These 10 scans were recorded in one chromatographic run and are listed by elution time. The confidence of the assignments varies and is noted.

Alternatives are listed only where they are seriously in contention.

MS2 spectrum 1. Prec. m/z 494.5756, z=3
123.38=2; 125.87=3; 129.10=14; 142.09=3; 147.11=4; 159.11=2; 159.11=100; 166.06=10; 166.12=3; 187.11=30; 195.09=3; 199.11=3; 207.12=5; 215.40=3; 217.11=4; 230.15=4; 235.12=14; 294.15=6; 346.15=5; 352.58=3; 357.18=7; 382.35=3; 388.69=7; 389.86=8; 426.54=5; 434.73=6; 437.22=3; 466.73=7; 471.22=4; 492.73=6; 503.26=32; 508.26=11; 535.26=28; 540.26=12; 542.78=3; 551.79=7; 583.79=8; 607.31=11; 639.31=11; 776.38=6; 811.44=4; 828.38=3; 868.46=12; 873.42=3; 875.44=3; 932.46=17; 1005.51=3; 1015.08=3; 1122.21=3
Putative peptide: SVEPHGVNRPDM[Oxidation]K, 0.99
Precursor mass error: -2.9 ppm | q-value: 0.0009
Matched peaks:
- 129.10: y1-H2O
- 147.11: y1
- 159.11: a2
- 187.11: b2
- 195.09: int. HG
- 207.12: int. PH-CO
- 230.15: y2-CH4SO
- 235.12: int. PH
- 294.15: y2
- 388.69: y6(2+)
- 434.73: y8-CH4SO(2+)
- 466.73: y8(2+)
- 503.26: y9-CH4SO(2+)
- 535.26: y9(2+)
- 551.79: y10-CH4SO(2+)
- 583.79: y10(2+)
- 776.38: y6
- 811.44: y7-CH4SO
- 868.46: y8-CH4SO
- 875.44: y7
- 932.46: y8

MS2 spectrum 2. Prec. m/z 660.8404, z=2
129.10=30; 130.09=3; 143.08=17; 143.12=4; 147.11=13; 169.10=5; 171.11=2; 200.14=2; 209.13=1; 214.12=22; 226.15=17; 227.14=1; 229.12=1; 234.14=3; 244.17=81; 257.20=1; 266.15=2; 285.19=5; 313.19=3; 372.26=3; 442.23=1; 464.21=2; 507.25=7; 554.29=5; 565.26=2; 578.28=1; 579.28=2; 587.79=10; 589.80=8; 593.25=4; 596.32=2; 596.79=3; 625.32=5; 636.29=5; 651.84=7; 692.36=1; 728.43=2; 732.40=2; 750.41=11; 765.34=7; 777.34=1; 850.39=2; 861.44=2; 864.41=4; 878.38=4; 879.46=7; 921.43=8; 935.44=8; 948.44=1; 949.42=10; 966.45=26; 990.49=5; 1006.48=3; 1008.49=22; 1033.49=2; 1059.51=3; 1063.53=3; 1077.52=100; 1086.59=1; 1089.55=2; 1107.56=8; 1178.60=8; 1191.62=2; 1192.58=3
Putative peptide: AAAVEEPSTAKPK with a sodium ion in place of a proton (+21.982 Da) (unlocalised), 0.90
Matched peaks:
- 129.10: y1-H2O
- 130.09: y1-NH3
- 143.08: b2
- 143.12: int. AV-CO
- 147.11: y1
- 171.11: int. AV
- 200.14: int. AK
- 214.12: b3
- 226.15: y2-H2O
- 227.14: y2-NH3
- 229.12: int. VE
- 244.17: y2
- 285.19: a4
- 313.19: b4
- 372.26: y3
- 442.23: b5
- 554.29: y10(2+)
- 565.26: a6
- 587.79: b12(2+)
- 589.80: y11(2+)
- 593.25: b6
- 625.32: y12(2+)
- 651.84: precursor-H2O(2+)
- 728.43: y7
- 777.34: b8
- 850.39: a9
- 861.44: y8-H2O
- 878.38: b9
- 879.46: y8
- 921.43: a10
- 949.42: b10
- 990.49: y9-H2O
- 1008.49: y9
- 1059.51: b11-H2O
- 1077.52: b11
- 1089.55: y10-H2O
- 1107.56: y10
- 1178.60: y11

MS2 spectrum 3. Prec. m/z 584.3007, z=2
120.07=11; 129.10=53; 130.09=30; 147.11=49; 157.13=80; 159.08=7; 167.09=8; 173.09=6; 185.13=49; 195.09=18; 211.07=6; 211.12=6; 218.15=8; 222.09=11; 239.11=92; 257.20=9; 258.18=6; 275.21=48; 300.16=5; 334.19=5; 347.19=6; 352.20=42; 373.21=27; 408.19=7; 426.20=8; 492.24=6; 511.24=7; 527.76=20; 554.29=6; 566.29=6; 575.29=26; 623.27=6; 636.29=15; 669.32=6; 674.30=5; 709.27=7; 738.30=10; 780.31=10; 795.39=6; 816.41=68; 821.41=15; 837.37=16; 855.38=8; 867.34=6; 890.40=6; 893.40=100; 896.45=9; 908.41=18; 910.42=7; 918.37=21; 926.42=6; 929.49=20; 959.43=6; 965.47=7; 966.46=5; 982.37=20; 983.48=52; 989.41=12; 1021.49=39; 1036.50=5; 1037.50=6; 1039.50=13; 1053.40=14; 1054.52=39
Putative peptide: IASNLDAADKK and a sodium ion in place of a proton (+21.982 Da), position not fixed by the fragments, 0.90
Species: Marchantia polymorpha
Matched peaks:
- 129.10: y1-H2O
- 130.09: y1-NH3
- 147.11: y1
- 157.13: a2
- 159.08: int. AS
- 185.13: b2
- 257.20: y2-H2O
- 258.18: y2-NH3
- 275.21: y2
- 373.21: y3-NH3
- 492.24: y9(2+)
- 511.24: b10(2+)
- 527.76: y10(2+)
- 575.29: precursor-H2O(2+)
- 636.29: b6
- 669.32: y6
- 893.40: b9
- 896.45: y8
- 965.47: y9-H2O
- 983.48: y9
- 1021.49: b10
- 1036.50: y10-H2O
- 1037.50: y10-NH3
- 1054.52: y10

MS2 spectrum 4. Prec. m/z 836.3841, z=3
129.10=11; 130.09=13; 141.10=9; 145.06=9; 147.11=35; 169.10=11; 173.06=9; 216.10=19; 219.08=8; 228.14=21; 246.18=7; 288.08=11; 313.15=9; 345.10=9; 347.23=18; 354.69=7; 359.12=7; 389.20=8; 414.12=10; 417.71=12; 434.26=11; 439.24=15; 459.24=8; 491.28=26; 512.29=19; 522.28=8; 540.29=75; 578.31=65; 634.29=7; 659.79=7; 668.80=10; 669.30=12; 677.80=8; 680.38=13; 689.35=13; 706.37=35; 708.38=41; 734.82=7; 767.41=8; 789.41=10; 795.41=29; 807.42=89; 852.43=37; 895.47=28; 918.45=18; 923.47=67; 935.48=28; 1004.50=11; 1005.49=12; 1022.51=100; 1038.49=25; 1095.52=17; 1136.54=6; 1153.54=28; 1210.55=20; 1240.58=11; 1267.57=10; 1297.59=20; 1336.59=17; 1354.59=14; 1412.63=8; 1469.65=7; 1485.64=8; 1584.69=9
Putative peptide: DESTIFFHRQADDGWWSIFK and a sodium ion in place of a proton (+21.982 Da), position not fixed by the fragments, 0.35
Matched peaks:
- 129.10: y1-H2O
- 130.09: y1-NH3
- 147.11: y1
- 288.08: int. DDG
- 359.12: int. ADDG
- 668.80: b11-H2O(2+)
- 669.30: b11-NH3(2+)
- 677.80: b11(2+)
- 680.38: y5
- 923.47: y7
- 1038.49: y8
- 1153.54: y9
- 1336.59: b11-H2O
- 1354.59: b11
- 1469.65: b12
- 1584.69: b13

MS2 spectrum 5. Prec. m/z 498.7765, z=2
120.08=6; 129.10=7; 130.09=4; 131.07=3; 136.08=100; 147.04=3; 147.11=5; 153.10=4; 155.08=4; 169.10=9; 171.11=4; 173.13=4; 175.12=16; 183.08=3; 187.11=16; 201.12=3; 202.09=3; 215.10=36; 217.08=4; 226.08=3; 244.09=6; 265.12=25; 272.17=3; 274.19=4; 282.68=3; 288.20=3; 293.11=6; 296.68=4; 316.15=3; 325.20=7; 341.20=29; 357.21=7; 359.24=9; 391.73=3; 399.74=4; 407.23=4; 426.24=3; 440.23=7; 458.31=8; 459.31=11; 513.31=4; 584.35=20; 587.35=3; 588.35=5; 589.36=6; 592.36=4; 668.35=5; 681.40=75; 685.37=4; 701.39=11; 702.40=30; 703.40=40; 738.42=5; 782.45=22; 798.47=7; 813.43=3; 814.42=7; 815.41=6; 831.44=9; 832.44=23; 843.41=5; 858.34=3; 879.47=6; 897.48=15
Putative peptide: VDTPARPGLA, 0.99
Precursor mass error: -1.6 ppm | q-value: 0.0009 | Species: Marchantia polymorpha
Matched peaks:
- 187.11: a2
- 215.10: b2
- 316.15: b3
- 325.20: int. PAR
- 341.20: y7(2+)
- 357.21: y4
- 391.73: y8(2+)
- 426.24: int. TPAR
- 440.23: y9-H2O(2+)
- 513.31: y5
- 584.35: y6
- 592.36: int. PARPGL
- 681.40: y7
- 782.45: y8
- 879.47: y9-H2O
- 897.48: y9

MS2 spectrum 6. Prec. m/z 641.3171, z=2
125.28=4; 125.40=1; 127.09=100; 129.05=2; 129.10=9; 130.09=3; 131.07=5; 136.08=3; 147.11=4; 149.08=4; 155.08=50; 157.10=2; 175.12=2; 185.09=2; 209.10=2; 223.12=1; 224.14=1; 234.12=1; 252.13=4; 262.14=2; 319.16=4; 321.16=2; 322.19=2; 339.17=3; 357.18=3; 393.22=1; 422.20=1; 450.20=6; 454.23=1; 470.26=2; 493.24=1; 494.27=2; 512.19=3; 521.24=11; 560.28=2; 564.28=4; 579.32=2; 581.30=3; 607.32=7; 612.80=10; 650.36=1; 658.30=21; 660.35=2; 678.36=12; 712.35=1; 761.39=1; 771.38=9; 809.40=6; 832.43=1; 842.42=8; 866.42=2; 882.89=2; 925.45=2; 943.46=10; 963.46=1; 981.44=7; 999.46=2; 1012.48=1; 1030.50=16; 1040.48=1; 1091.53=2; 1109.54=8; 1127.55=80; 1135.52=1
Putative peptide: GPPSTAIHAMGDK, 0.99
Precursor mass error: +1.0 ppm | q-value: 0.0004 | Species: Marchantia polymorpha
Matched peaks:
- 127.09: a2
- 129.10: y1-H2O
- 130.09: y1-NH3
- 147.11: y1
- 155.08: b2
- 157.10: int. PS-CO
- 185.09: int. PS
- 209.10: int. HA
- 224.14: a3
- 234.12: b3-H2O
- 252.13: b3
- 262.14: y2
- 319.16: y3
- 321.16: b4-H2O
- 322.19: int. AIH
- 339.17: b4
- 357.18: int. PSTA
- 393.22: int. AIHA
- 422.20: b5-H2O
- 450.20: y4
- 454.23: int. PPSTA
- 470.26: int. PSTAI
- 493.24: b6-H2O
- 521.24: y5
- 564.28: y11(2+)
- 607.32: int. PSTAIH
- 612.80: y12(2+)
- 658.30: y6
- 761.39: b8
- 771.38: y7
- 832.43: b9
- 842.42: y8
- 925.45: y9-H2O
- 943.46: y9
- 1012.48: y10-H2O
- 1030.50: y10
- 1109.54: y11-H2O
- 1127.55: y11
- 1135.52: b12

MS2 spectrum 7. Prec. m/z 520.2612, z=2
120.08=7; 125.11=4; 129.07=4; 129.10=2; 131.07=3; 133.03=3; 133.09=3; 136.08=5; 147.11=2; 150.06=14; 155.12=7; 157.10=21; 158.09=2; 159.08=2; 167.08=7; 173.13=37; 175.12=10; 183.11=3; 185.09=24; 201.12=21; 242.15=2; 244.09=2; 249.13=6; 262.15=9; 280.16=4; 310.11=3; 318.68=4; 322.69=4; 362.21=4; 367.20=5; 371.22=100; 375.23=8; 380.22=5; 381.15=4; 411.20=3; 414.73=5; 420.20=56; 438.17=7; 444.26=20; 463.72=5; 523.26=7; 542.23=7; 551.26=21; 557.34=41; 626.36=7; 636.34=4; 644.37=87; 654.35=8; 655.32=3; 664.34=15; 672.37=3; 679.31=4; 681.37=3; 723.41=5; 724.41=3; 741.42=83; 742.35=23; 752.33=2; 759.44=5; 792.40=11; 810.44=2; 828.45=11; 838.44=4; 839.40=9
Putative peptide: LSPSLS[Phospho]LSR, 0.99
Precursor mass error: -3.1 ppm | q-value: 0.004 | Species: Marchantia polymorpha
Matched peaks:
- 157.10: int. SP-CO
- 158.09: y1-NH3
- 167.08: int. SP-H2O
- 173.13: a2
- 175.12: y1
- 183.11: b2-H2O
- 185.09: int. SP
- 201.12: b2
- 262.15: y2
- 280.16: b3-H2O
- 322.69: y6-H3PO4(2+)
- 367.20: b4-H2O
- 371.22: y7-H3PO4(2+)
- 375.23: y3
- 411.20: y7-H2O(2+)
- 414.73: y8-H3PO4(2+)
- 420.20: y7(2+)
- 444.26: y4-H3PO4
- 463.72: y8(2+)
- 542.23: y4
- 557.34: y5-H3PO4
- 644.37: y6-H3PO4
- 655.32: y5
- 741.42: y7-H3PO4
- 742.35: y6
- 828.45: y8-H3PO4
- 839.40: y7

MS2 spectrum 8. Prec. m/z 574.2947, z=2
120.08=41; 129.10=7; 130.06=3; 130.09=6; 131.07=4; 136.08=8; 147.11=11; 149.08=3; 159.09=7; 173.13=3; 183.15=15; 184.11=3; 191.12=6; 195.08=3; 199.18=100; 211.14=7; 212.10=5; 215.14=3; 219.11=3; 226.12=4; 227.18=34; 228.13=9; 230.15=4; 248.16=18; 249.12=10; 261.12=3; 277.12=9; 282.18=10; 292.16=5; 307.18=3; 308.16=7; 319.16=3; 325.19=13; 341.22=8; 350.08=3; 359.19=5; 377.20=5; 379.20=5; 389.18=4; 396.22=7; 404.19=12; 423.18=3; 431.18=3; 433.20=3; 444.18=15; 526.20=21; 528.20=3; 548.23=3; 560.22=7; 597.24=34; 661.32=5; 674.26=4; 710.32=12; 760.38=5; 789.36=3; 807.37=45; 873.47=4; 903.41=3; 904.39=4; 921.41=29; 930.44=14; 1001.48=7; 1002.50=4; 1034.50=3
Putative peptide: LINPIAC[Methylthio]ETK, 0.99
Precursor mass error: -2.5 ppm | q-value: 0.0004
Matched peaks:
- 129.10: y1-H2O
- 130.09: y1-NH3
- 147.11: y1
- 183.15: int. PI-CO
- 184.11: int. NP-CO
- 199.18: a2
- 211.14: int. PI
- 212.10: int. NP
- 227.18: b2
- 228.13: int. IN
- 230.15: y2-H2O
- 248.16: y2
- 282.18: int. PIA
- 325.19: int. INP
- 341.22: b3
- 350.08: int. AC[Methylthio]E
- 359.19: y3-H2O
- 377.20: y3
- 396.22: int. NPIA
- 404.19: y7(2+)
- 431.18: int. PIAC[Methylthio]
- 526.20: y4
- 560.22: int. PIAC[Methylthio]E
- 597.24: y5
- 710.32: y6
- 789.36: y7-H2O
- 807.37: y7
- 903.41: y8-H2O
- 904.39: y8-NH3
- 921.41: y8
- 1001.48: b9
- 1034.50: y9

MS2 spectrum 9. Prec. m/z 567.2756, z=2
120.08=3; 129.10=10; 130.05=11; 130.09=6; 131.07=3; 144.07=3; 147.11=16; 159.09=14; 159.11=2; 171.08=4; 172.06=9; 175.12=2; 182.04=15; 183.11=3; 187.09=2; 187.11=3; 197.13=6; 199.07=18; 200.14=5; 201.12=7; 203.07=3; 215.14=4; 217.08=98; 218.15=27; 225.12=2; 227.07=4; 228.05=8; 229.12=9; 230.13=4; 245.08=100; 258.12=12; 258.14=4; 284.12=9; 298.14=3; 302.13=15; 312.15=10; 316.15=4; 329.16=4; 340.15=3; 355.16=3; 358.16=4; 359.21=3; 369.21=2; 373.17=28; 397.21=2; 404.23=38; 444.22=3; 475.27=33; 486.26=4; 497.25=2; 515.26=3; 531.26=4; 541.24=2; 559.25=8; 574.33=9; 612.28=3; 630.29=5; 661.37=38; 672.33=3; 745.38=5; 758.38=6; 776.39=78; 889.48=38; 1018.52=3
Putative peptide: N[Deamidated]EIDSVAWAK, 0.98
Precursor mass error: -3.0 ppm | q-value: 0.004
Matched peaks:
- 129.10: y1-H2O
- 130.09: y1-NH3
- 147.11: y1
- 159.09: imm W
- 159.11: int. SV-CO
- 187.11: int. SV
- 200.14: y2-H2O
- 201.12: y2-NH3
- 203.07: int. DS
- 217.08: a2
- 218.15: y2
- 227.07: b2-H2O
- 228.05: b2-NH3
- 229.12: int. ID
- 230.13: int. AW-CO
- 245.08: b2
- 258.12: int. AW
- 258.14: int. SVA
- 284.12: int. DSV-H2O
- 298.14: int. IDS-H2O
- 302.13: int. DSV
- 316.15: int. IDS
- 329.16: int. AWA
- 340.15: b3-H2O
- 358.16: b3
- 373.17: int. DSVA
- 404.23: y3
- 444.22: int. SVAW
- 475.27: y4
- 574.33: y5
- 661.37: y6
- 758.38: y7-H2O
- 776.39: y7
- 889.48: y8
- 1018.52: y9

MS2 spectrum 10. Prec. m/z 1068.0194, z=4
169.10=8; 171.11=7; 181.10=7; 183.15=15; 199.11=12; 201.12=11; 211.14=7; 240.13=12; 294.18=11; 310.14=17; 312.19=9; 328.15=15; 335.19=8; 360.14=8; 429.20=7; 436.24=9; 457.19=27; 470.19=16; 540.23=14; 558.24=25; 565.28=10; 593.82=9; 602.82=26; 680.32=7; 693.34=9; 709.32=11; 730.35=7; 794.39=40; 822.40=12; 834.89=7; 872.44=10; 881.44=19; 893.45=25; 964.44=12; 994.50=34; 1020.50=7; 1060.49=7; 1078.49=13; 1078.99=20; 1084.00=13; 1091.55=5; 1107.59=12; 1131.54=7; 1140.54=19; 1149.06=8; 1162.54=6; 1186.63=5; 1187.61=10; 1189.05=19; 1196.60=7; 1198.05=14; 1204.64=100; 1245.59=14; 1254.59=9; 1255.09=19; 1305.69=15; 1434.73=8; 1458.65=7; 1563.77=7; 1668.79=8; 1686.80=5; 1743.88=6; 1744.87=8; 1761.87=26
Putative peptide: EVPSS[Phospho]PKPDKETTPLPENEPAAIPTEETPLTVTQETSTK, 0.55 or EVPS[Phospho]SPKPDKETTPLPENEPAAIPTEETPLTVTQETSTK, 0.15 or EVPSSPKPDKETT[Phospho]PLPENEPAAIPTEETPLTVTQETSTK, 0.10
Localization is not certain.
Species: Marchantia polymorpha
Matched peaks (best match):
- 169.10: int. PA
- 171.11: int. TP-CO
- 181.10: int. TP-H2O
- 183.15: int. PL-CO
- 199.11: int. TP
- 201.12: a2
- 211.14: int. PL
- 240.13: int. PAA
- 294.18: int. TPL-H2O
- 310.14: int. PTE-H2O
- 312.19: int. TPL
- 328.15: int. PTE
- 335.19: y3
- 360.14: int. TEE
- 429.20: int. ETTP
- 436.24: y4
- 457.19: int. PTEE
- 470.19: int. PENE
- 558.24: int. PTEET
- 565.28: y5
- 593.82: y11-H2O(2+)
- 602.82: y11(2+)
- 680.32: int. PLPENE
- 693.34: y6
- 794.39: y7
- 834.89: b15-H2O(2+)
- 872.44: y16-H2O(2+)
- 881.44: y16(2+)
- 893.45: y8
- 994.50: y9
- 1078.49: b19(2+)
- 1078.99: b19(2+)+i
- 1107.59: y10
- 1149.06: b22-H3PO4(2+)
- 1162.54: b21(2+)
- 1186.63: y11-H2O
- 1187.61: y11-NH3
- 1189.05: b22-H2O(2+)
- 1198.05: b22(2+)
- 1204.64: y11
- 1245.59: b23-H2O(2+)
- 1254.59: b23(2+)
- 1255.09: b23(2+)+i
- 1305.69: y12
- 1434.73: y13
- 1458.65: b13-H2O
- 1563.77: y14
- 1668.79: b15-H2O
- 1686.80: b15
- 1743.88: y16-H2O
- 1744.87: y16-H2O+i
- 1761.87: y16

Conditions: Sample: Marchantia polymorpha. The digestion used trypsin. Mass spectrometer: Orbitrap Exploris 480. Fragmentation method: HCD.